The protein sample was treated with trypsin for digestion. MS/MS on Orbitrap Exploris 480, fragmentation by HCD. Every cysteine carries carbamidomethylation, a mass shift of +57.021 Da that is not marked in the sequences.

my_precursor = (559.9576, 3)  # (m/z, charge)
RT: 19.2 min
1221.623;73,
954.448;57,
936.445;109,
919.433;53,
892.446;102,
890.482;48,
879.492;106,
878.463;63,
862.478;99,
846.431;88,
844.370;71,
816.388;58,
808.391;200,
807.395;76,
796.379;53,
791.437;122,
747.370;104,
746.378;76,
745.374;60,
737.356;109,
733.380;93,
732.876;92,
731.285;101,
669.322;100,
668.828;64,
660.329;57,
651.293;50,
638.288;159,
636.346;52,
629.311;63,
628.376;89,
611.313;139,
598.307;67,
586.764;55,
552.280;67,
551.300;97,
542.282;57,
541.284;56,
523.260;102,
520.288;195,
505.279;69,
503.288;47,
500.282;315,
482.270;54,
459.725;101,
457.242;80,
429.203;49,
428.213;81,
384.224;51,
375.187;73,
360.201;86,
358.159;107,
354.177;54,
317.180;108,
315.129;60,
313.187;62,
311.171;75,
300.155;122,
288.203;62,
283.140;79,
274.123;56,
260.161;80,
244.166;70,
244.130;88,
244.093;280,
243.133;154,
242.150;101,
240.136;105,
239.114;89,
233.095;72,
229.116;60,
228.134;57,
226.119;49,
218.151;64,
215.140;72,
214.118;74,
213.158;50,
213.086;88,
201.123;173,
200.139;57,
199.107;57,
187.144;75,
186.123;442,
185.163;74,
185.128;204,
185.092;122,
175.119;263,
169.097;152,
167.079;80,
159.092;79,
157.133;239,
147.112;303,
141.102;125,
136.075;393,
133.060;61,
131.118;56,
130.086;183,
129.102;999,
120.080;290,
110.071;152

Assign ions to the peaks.
y1 +K: 147.11
y2 +A: 218.15
y5 +PNA: 500.28
y6 +K: 628.38
y7 +Y: 791.44
y8 +A: 862.48
y9++ +F: 505.28
y11 +PD: 1221.62
y11++: 611.31
y12++ +D: 668.83
y13++ +K: 732.88
b2 +NV: 214.12
b4 +KD: 457.24
b6 +PD: 669.32
b7 +F: 816.39
y1-H2O: 129.10
y1-NH3: 130.09
y2-H2O: 200.14
y2-NH3: 201.12
b11-H2O++: 629.31
a2: 186.12
int. PNA: 283.14
int. PNAA: 354.18
imm(F): 120.08
imm(Y): 136.08
y13++ iso1: 733.38

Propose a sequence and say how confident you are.
1) NVKDPDFAYKPNAAK 0.99
Probable second peptide in the scan: YGTCIYQGR/2 at m/z 559.26, with y1 175.12, y3 360.20, y4 523.26, y5 636.35, y6 796.38, y8 954.45